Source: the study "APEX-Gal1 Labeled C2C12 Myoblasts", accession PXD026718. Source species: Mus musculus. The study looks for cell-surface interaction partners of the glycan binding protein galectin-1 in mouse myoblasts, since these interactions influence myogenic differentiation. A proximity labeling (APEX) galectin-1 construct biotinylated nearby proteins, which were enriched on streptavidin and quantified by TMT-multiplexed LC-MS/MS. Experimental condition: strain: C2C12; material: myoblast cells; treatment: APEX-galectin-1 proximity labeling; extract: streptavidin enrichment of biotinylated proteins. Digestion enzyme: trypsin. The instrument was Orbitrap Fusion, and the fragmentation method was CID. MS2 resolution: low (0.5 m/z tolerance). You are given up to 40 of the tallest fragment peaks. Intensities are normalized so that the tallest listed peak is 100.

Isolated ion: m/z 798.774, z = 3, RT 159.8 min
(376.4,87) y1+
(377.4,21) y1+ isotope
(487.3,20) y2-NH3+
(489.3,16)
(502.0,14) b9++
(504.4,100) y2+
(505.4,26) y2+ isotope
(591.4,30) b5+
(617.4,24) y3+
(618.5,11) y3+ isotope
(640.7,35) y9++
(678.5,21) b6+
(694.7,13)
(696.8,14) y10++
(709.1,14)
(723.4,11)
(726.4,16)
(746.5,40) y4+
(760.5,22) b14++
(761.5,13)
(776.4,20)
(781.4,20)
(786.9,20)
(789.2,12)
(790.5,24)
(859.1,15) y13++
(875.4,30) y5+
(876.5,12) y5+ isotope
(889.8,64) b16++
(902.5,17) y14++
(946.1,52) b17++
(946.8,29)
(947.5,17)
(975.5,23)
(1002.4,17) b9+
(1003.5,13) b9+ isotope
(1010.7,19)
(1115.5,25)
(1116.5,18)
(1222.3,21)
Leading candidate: TVVQYSPNLIFSGIEEIQK[TMT6plex]
Confidence: 99%
Modified residues: a TMT 6/10/11-plex tag on K19
Share of listed intensity explained: 67%
Backbone bonds with an ion: 9 of 18
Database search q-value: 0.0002
From protein: Integrin alpha-1 (Itga1, Q3V3R4)